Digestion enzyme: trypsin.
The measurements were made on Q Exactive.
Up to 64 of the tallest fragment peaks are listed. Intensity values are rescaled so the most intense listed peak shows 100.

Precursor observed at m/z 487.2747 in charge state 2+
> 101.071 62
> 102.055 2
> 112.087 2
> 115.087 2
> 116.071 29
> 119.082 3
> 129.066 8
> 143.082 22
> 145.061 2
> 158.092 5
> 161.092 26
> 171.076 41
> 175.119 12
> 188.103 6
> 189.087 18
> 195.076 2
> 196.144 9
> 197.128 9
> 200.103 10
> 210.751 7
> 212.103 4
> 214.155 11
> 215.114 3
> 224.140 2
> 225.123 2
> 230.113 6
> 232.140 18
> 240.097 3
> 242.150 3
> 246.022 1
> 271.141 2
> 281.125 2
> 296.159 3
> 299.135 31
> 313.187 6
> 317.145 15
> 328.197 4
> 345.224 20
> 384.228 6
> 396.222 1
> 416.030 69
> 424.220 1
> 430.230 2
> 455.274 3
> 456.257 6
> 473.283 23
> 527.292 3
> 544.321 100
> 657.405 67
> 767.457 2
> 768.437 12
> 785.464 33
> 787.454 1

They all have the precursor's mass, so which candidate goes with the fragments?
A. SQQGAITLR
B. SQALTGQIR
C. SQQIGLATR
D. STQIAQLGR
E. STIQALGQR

STQIAQLGR (D).

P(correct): 99%
Annotation: 101.071 (imm Q) | 112.087 (imm R-NH3) | 158.092 (y(1)-NH3) | 161.092 (a(2)) | 171.076 (b(2)-H2O) | 175.119 (y(1)) | 189.087 (b(2)) | 200.103 (int(AQ)) | 212.103 (int(TQ-H2O)) | 214.155 (int(QI-CO)) | 215.114 (y(2)-NH3) | 230.113 (int(TQ)) | 232.140 (y(2)) | 242.150 (int(QI)) | 299.135 (b(3)-H2O) | 313.187 (int(QIA)) | 317.145 (b(3)) | 328.197 (y(3)-NH3) | 345.224 (y(3)) | 430.230 (b(4)) | 455.274 (y(4)-H2O) | 456.257 (y(4)-NH3) | 473.283 (y(4)) | 527.292 (y(5)-NH3) | 544.321 (y(5)) | 657.405 (y(6)) | 768.437 (y(7)-NH3) | 785.464 (y(7))